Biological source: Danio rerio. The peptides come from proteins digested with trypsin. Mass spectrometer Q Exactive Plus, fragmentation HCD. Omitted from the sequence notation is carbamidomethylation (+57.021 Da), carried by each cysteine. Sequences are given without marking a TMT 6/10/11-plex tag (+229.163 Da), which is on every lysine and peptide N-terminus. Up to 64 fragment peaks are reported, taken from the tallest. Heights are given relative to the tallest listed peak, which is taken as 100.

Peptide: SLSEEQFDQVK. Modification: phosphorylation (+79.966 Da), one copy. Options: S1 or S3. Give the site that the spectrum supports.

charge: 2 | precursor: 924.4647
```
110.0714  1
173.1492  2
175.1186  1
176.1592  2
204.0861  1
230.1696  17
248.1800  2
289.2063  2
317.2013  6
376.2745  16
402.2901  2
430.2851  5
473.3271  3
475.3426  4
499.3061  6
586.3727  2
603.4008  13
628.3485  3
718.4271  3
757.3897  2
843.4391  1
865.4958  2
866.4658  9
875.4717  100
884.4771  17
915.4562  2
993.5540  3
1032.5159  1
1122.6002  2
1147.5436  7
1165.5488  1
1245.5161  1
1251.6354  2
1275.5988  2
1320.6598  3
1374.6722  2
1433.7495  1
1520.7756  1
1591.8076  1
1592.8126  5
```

A modification at S3 accounts for b1 at 317.2013 and b2 at 430.2851, whereas one at S1 does not. Position of the modification: S3. Written out: SLS[+79.9663]EEQFDQVK.

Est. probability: 0.99
Peaks accounted for: {"whole tag": 230.1696, "a1": 289.2063, "b1": 317.2013, "y1": 376.2745, "a2": 402.2901, "b2": 430.2851, "y2": 475.3426, "b3-H3PO4": 499.3061, "y3-NH3": 586.3727, "y3": 603.4008, "b4-H3PO4": 628.3485, "y4": 718.4271, "b5-H3PO4": 757.3897, "y5": 865.4958, "prec-H3PO4^2": 875.4717, "prec-H2O^2": 915.4562, "y6": 993.5540, "b7-H3PO4": 1032.5159, "y7": 1122.6002, "b8-H3PO4": 1147.5436, "b8": 1245.5161, "y8": 1251.6354, "b9-H3PO4": 1275.5988, "y9-H3PO4": 1320.6598, "b10-H3PO4": 1374.6722, "y10-H3PO4": 1433.7495}